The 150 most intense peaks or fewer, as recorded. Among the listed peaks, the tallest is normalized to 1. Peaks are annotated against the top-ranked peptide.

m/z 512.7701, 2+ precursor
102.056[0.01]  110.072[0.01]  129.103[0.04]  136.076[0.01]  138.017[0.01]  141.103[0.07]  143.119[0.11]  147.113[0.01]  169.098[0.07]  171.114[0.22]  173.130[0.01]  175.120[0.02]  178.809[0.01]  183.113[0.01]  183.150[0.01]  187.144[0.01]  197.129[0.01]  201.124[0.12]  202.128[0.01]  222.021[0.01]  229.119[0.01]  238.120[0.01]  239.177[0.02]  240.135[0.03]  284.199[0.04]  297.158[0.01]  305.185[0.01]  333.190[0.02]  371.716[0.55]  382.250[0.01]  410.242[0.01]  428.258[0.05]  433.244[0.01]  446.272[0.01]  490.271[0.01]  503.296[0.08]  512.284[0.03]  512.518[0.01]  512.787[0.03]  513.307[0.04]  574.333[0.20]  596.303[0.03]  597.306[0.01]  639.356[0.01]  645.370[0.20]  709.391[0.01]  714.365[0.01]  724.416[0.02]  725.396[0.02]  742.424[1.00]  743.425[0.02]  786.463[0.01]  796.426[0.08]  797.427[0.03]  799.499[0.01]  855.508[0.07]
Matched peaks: 147.113 y1 +K, 305.185 y3 +GT, 433.244 y4 +Q, 596.303 y5 +Y, 709.391 y6 +L, 796.426 y7 +S, 229.119 b2 +DI, 129.103 y1-H2O, 201.124 a2, 136.076 imm. Y, 202.128 a2 isotope, 597.306 y5 isotope, 797.427 y7 isotope
Top candidate: DISLYQGTK
How sure: 0.90
Lower-ranked matches: n/a
Modifications: none
Formula: C45H73N11O16
Share of listed intensity explained: 11%
Observed mass: 1023.526 Da
Residues the ladder does not order: D1-I2, G7-T8
Likely co-fragmented peptide: AVIPAAGLGTR/2 at m/z 513.31, with 171.114 b2, 175.120 y1, 284.199 b3, 333.190 y3, 446.272 y4, 503.296 y5, 574.333 y6, 645.370 y7, 742.424 y8, 855.508 y9

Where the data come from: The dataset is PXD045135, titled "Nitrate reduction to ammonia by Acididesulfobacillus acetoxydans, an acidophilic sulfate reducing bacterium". Material from Acididesulfobacillus acetoxydans was analysed. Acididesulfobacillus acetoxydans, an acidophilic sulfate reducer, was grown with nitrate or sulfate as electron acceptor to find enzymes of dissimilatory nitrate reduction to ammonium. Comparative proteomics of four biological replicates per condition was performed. Experimental condition: strain: DSM 29876; material: cells; medium: anoxic basal medium with glycerol and yeast extract; time: mid-exponential phase; treatment: sulfate as electron acceptor (20 mM sulfate). Protein cleavage by trypsin. Precursors were fragmented using HCD; instrument: Orbitrap Exploris 480.